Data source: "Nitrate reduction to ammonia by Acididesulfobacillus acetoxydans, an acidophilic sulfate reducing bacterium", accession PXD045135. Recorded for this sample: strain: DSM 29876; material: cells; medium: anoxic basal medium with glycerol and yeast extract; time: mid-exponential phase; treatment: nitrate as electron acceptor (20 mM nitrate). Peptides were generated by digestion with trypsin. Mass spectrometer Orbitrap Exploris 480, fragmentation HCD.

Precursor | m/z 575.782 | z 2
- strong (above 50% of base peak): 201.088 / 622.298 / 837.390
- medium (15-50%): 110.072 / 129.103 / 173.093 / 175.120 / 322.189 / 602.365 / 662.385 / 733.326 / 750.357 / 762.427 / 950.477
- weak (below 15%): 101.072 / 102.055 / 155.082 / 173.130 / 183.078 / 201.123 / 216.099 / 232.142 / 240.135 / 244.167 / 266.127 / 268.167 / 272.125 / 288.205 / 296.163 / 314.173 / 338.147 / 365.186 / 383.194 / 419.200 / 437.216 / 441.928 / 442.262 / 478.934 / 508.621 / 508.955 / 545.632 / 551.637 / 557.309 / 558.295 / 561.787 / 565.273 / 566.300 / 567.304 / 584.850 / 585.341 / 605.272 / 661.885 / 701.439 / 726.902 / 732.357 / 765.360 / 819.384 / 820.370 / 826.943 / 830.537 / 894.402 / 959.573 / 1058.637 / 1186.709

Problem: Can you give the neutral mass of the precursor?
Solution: 1149.549 Da, where the mass equals 2 times (m/z − 1.00728).

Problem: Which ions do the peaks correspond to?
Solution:
- y1, 175.120
- y2, 322.189
- y3, 437.216
- y4, 565.273
- y5, 622.298
- y6, 750.357
- y7, 837.390
- y7 2+, 419.200
- y8, 950.477
- b2, 201.088
- b3, 314.173
- y5-NH3, 605.272
- y6-NH3, 733.326
- y7-H2O, 819.384
- y7-NH3, 820.370
- b2-H2O, 183.078
- b3-H2O, 296.163
- b4-H2O, 383.194
- a1, 102.055
- a2, 173.093
- LS-CO internal, 173.130
- LS internal, 201.123
- SQ internal, 216.099
- imm(Q), 101.072

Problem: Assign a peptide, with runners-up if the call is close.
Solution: EALSQGQDFR
P(correct): 99%
Probably co-isolated: AEAEHQVEKVGKELR/3 at m/z 574.98, with b3 272.125, y2 288.205, y5 602.365, y6 701.439, b7 765.360, b8 894.402